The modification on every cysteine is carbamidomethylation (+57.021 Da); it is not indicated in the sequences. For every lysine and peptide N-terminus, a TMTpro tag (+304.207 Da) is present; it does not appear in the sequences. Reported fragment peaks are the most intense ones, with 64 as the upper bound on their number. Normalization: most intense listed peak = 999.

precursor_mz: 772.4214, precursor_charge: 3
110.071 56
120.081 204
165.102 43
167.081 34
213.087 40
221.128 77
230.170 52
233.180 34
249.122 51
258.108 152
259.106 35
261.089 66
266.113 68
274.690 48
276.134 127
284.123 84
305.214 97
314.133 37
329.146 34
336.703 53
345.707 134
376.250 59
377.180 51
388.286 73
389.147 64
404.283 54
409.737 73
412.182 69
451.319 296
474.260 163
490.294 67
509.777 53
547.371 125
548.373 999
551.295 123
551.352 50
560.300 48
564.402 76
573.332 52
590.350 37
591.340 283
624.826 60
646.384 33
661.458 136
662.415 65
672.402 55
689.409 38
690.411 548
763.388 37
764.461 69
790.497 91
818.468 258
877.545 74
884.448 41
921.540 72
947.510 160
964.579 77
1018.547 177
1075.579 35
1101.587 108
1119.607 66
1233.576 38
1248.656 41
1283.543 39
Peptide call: ANTVQEATFQMELPK (99%)
Monoisotopic mass: 2314.2488 Da
Explained intensity: 67%
Protein's organism: Homo sapiens
Observed mass: 2314.242 Da
Peak labels: 120.081 is imm(F); 221.128 is int(TF-CO); 249.122 is int(TF); 258.108 is int(QE); 261.089 is int(ME); 274.690 is y2++; 276.134 is int(FQ); 305.214 is cleaved tag; 329.146 is int(QEA); 376.250 is b1+; 377.180 is int(TFQ); 389.147 is int(QME); 451.319 is y1+; 490.294 is b2+; 548.373 is y2+; 573.332 is b3-H2O+; 591.340 is b3+; 661.458 is y3+; 662.415 is a4+; 672.402 is b4-H2O+; 690.411 is b4+; 790.497 is y4+; 818.468 is b5+; 921.540 is y5+; 947.510 is b6+; 1018.547 is b7+; 1101.587 is b8-H2O+; 1248.656 is b9-H2O+

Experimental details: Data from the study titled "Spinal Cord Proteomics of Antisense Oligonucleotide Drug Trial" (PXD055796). The sample under study is from Homo sapiens. Sample details: run type: fraction series; material: spinal cord tissue; extract: high-pH reversed-phase peptide fraction; fraction: 86. The enzyme used for digestion was trypsin. Peptides were fragmented with HCD and the spectra were recorded on Orbitrap Astral.